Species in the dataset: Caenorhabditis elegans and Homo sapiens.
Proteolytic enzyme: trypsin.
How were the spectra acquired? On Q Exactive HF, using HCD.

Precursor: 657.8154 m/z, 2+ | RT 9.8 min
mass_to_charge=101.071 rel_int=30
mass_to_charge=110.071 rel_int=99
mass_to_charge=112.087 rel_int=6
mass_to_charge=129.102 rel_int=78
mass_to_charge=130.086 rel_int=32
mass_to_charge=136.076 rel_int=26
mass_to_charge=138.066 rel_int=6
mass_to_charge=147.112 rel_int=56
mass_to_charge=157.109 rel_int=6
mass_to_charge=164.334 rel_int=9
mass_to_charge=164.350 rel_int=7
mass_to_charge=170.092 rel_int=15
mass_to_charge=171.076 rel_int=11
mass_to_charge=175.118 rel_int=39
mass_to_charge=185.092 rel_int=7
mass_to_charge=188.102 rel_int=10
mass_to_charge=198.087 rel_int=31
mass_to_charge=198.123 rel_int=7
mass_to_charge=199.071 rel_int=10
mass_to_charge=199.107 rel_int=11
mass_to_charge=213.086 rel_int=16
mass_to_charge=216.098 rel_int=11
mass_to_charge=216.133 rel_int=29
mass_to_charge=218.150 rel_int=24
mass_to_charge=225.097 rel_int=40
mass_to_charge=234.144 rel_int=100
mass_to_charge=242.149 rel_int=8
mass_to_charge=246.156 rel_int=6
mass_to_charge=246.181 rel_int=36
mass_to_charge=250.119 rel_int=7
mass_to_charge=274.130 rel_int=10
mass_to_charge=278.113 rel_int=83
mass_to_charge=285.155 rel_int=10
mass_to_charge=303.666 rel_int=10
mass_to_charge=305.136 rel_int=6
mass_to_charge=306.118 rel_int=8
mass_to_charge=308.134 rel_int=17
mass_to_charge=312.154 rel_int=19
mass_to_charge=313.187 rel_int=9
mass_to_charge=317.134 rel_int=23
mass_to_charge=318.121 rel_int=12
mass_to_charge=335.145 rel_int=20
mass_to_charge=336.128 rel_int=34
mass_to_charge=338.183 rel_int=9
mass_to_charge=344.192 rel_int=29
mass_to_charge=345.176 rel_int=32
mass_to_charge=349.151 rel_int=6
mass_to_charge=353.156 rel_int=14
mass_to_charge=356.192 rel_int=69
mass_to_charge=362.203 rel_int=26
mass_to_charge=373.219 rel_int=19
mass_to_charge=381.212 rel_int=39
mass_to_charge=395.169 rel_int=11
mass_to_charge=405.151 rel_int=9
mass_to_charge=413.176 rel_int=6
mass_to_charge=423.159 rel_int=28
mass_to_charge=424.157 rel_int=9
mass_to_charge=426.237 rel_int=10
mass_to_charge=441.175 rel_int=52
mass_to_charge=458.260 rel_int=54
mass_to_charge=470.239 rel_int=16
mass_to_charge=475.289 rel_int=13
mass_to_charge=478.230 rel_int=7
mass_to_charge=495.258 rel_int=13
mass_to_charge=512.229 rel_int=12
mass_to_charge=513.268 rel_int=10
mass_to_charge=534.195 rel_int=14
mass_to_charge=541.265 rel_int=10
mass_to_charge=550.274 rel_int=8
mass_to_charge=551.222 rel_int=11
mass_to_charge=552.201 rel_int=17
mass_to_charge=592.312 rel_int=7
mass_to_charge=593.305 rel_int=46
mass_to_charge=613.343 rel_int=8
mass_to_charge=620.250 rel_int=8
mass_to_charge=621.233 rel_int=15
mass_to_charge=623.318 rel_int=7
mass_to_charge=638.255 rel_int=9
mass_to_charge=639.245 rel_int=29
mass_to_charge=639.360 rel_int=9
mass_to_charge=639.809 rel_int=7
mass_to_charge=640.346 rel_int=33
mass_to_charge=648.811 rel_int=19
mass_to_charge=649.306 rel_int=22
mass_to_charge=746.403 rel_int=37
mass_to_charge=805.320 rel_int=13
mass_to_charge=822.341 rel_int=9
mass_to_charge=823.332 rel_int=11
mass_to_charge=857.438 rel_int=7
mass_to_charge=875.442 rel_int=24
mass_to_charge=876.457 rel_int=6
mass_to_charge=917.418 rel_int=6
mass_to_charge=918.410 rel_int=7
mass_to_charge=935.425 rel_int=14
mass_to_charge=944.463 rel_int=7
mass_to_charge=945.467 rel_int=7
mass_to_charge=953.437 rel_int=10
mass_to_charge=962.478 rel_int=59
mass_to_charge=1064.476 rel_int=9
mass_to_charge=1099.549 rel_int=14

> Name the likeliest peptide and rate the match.
QSHSESPSLQSK, 0.99

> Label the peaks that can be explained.
101.071 a1 | 110.071 imm H | 129.102 y1-H2O | 130.086 y1-NH3 | 147.112 y1 | 185.092 internal-SP | 188.102 a2 | 198.087 b2-H2O | 199.071 b2-NH3 | 216.098 b2 | 216.133 y2-H2O | 225.097 internal-SH | 234.144 y2 | 242.149 internal-LQ | 335.145 b3-H2O | 336.128 b3-NH3 | 344.192 y3-H2O | 345.176 y3-NH3 | 353.156 b3 | 362.203 y3 | 423.159 b4-NH3 | 426.237 internal-PSLQ | 441.175 internal-SHSE | 458.260 y4-NH3 | 475.289 y4 | 513.268 internal-PSLQS | 541.265 y10-H2O++ | 550.274 y10++ | 551.222 b5-H2O | 552.201 b5-NH3 | 638.255 b6-H2O | 639.245 b6-NH3 | 648.811 precursor-H2O++ | 649.306 precursor-NH3++ | 746.403 y7 | 822.341 b8-H2O | 823.332 b8-NH3 | 857.438 y8-H2O | 875.442 y8 | 935.425 b9-H2O | 944.463 y9-H2O | 945.467 y9-H2O M+1 | 953.437 b9 | 962.478 y9 | 1064.476 b10-NH3 | 1099.549 y10

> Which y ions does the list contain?
y1, y2, y3, y4, y7, y8, y9 and y10.